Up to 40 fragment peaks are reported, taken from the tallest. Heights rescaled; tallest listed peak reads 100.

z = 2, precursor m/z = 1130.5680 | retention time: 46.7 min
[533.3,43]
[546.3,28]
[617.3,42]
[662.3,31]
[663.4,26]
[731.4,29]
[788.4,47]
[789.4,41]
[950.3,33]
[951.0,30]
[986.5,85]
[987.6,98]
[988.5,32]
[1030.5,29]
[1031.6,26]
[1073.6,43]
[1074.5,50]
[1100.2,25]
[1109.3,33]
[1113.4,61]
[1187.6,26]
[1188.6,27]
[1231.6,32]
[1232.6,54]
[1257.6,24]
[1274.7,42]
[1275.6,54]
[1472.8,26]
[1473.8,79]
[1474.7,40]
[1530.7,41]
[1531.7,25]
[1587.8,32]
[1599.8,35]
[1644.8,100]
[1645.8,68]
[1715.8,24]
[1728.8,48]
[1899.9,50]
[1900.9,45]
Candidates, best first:
#1 (tmtpro)-GPSAGGGPGSGTSPQVEWTAR - high, 99%
Explained intensity: 29%
Order taken from the database: G1-S3, P8-S10, G11-T12, P14-V16, W18-R21
Assigned peaks:
986.5: y8
788.4: b7
533.3: y4
1073.6: y9
617.3: b4
1274.7: b13
1231.6: y11
662.3: y5
731.4: b6
546.3: b3
1187.6: b12
1472.8: y14
1257.6: b13-NH3

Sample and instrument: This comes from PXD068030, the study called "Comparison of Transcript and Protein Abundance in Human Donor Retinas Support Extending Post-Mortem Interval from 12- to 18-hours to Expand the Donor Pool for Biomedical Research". The biological material was derived from Homo sapiens. Sample conditions: material: retina (macular punch inferior to fovea); mixed in multiplex: post-mortem interval 12 h and 18 h, 7 donors; fraction: high pH fraction 21% acetonitrile. The proteins were cleaved with trypsin. Fragment spectra were generated by CID and measured on Orbitrap Eclipse. Fragment masses are of low resolution, good to about 0.5 m/z.